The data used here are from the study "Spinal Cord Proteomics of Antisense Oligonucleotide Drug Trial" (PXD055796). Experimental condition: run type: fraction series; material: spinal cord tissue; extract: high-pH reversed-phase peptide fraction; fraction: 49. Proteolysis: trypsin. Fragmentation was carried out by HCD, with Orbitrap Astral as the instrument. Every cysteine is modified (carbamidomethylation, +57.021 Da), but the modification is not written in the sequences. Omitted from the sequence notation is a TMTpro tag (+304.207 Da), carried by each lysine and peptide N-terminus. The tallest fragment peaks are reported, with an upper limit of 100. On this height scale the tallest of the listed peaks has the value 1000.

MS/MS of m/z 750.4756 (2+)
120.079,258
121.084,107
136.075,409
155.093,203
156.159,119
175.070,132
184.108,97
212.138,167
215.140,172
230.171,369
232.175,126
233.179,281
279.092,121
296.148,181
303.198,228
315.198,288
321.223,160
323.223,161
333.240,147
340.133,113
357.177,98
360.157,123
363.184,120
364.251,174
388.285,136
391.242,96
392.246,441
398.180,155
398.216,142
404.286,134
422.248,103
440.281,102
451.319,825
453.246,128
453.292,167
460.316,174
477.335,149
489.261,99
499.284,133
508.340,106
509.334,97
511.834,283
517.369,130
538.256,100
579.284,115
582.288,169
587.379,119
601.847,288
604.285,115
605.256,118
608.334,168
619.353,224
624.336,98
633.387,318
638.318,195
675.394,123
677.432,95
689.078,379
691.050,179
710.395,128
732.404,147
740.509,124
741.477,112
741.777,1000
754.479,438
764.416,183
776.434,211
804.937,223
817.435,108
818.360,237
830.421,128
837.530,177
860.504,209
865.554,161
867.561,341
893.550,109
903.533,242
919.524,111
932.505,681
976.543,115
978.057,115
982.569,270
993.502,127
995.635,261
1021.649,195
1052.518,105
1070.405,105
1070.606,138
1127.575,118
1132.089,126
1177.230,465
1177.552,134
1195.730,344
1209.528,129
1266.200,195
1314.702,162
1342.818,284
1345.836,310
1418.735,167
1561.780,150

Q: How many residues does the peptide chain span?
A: The peptide is 9 residues long.

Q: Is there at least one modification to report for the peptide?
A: No.

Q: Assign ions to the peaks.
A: {"451.319": "y1+ +K", "754.479": "y4+ +FGV", "867.561": "y5+ +I", "392.246": "b1+ +S", "633.387": "b4+ +LGA", "893.550": "b6+ +IF", "364.251": "a1+", "477.335": "a2+", "741.477": "p-H2O++", "120.079": "Imm-F"}

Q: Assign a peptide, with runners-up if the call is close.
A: SLGAIFGVK
Est. probability: 99%

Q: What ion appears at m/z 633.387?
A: The signal at m/z 633.387 corresponds to b4+, namely the first 4 residues (SLGA), charge 1+.

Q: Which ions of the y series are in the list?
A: y1, y4 and y5.

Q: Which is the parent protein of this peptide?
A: Sulfide:quinone oxidoreductase, mitochondrial (SQOR, Q9Y6N5), residues 232 to 240.